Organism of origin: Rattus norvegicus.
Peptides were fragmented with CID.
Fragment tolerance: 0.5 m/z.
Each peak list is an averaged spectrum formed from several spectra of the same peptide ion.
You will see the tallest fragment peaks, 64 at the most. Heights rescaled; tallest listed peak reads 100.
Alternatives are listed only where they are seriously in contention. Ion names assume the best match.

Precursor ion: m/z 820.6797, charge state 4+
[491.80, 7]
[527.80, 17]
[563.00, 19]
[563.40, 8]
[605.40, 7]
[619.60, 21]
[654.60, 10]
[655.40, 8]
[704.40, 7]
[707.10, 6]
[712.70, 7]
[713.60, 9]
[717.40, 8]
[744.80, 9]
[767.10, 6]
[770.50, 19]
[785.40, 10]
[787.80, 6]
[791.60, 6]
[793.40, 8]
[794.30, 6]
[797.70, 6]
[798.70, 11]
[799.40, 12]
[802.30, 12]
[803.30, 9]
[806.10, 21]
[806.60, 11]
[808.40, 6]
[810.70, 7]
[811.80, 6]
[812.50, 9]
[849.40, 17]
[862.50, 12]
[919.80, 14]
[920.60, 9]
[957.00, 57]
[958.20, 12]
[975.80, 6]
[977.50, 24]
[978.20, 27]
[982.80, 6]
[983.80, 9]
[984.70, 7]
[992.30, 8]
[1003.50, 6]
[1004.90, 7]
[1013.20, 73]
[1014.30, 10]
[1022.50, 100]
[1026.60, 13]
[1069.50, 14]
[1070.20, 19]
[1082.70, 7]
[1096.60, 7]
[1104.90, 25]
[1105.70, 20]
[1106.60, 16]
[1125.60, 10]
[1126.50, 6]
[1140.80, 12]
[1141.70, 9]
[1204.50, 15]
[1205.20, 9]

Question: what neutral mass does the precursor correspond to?
In daltons, 3278.690, from (m/z − 1.00728) × 4.

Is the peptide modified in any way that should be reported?
Nope.

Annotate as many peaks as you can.
ion	m/z
b(6)-NH3+	605.40
b(7)-H2O+	717.40
y(14)++	806.10
y(7)+	812.50
y(24)+++	849.40
y(27)+++	957.00
y(17)++	977.50
y(18)++	1013.20
y(29)+++	1022.50
y(19)++	1069.50
b(12)-NH3+	1125.60
b(12)-NH3+ 13C	1126.50
y(21)++	1140.80
y(23)++	1204.50

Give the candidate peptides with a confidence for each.
1. QSPVPILHGAAALADDLADELQNKPPNSEIR	99%

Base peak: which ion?
m/z 1022.50 is due to y(29)+++, that is, the last 29 residues (PVPILHGAAALADDLADELQNKPPNSEIR), charge 3+.

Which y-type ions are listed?
y7, y14, y17, y18, y19, y21, y23, y24, y27 and y29.

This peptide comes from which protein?
MAGUK p55 subfamily member 7 (Mpp7, Q5U2Y3), residues 63 to 93.

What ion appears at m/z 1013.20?
m/z 1013.20 is identified as y(18)++, representing the last 18 residues (ADDLADELQNKPPNSEIR), charge 2+.